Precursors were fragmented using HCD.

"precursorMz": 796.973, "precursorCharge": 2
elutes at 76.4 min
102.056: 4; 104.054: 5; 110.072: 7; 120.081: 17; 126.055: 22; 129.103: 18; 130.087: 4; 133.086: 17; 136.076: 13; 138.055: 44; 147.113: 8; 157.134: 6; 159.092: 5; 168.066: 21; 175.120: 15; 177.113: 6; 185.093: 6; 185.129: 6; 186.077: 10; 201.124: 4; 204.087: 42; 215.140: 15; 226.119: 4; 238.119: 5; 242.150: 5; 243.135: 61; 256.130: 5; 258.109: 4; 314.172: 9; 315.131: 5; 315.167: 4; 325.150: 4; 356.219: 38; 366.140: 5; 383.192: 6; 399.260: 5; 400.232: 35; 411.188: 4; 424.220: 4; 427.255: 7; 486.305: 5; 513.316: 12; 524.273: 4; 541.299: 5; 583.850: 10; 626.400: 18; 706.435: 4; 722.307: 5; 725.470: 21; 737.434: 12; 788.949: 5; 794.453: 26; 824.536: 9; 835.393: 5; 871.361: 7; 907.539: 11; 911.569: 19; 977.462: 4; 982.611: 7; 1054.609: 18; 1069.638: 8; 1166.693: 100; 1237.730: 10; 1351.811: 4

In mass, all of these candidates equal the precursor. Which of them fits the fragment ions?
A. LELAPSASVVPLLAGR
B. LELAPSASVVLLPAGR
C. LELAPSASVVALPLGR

B
Matched b and y fragment ions: 13 for A, 15 for B and 13 for C.

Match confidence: 99%
Peak assignments:
- 1166.693: y(12)
- 243.135: b(2)
- 356.219: b(3)
- 400.232: y(4)
- 725.470: y(7)
- 911.569: y(9)
- 626.400: y(6)
- 215.140: a(2)
- 175.120: y(1)
- 513.316: y(5)
- 583.850: y(12)++
- 1237.730: y(13)
- 314.172: internal ELA
- 824.536: y(8)
- 1069.638: y(11)
- 982.611: y(10)
- 427.255: b(4)
- 185.129: internal LA
- 185.093: internal PS
- 157.134: internal LA-CO
- 256.130: internal APS
- 541.299: internal PSASVV
- 238.119: internal APS-H2O
- 399.260: a(4)
- 102.056: Imm-E
- 226.119: internal PAG